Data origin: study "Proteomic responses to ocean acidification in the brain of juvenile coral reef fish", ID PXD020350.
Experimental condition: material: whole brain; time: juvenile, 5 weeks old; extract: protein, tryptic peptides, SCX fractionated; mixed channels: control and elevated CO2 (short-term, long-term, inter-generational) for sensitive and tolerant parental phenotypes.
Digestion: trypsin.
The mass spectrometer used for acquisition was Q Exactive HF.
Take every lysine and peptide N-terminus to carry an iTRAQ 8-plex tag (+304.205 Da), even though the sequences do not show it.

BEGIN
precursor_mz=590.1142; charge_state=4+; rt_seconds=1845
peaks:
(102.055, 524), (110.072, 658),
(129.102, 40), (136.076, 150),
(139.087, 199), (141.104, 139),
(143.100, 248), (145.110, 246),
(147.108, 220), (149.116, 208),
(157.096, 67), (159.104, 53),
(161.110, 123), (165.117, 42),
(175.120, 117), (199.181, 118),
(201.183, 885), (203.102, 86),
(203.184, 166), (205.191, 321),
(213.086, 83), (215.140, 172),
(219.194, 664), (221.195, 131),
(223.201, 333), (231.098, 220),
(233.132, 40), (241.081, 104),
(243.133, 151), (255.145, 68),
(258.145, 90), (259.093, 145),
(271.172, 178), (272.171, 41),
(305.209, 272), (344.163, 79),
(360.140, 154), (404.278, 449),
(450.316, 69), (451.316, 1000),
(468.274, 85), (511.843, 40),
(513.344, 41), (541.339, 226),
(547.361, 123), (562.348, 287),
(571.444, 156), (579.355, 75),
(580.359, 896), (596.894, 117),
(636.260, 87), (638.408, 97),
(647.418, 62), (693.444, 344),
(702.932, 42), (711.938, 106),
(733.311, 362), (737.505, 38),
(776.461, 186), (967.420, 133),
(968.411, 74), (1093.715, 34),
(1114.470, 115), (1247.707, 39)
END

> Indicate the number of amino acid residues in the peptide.
13 residues long.

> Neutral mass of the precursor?
The neutral mass is 2356.428 Da, from (m/z − 1.00728) × 4.

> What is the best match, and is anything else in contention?
KLATAVTEELLEK (very high, 99%)

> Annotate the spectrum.
- 102.06: imm(E)
- 305.21: intact tag
- 360.14: int. TEE
- 451.32: y1
- 511.84: b4++
- 547.36: b5++
- 562.35: y2-H2O
- 580.36: y2
- 596.89: b6++
- 638.41: b7-H2O++
- 647.42: b7++
- 693.44: y3
- 702.93: b8-H2O++
- 711.94: b8++
- 737.51: b1
- 776.46: b9++
- 1093.72: b5
- 1247.71: y8-NH3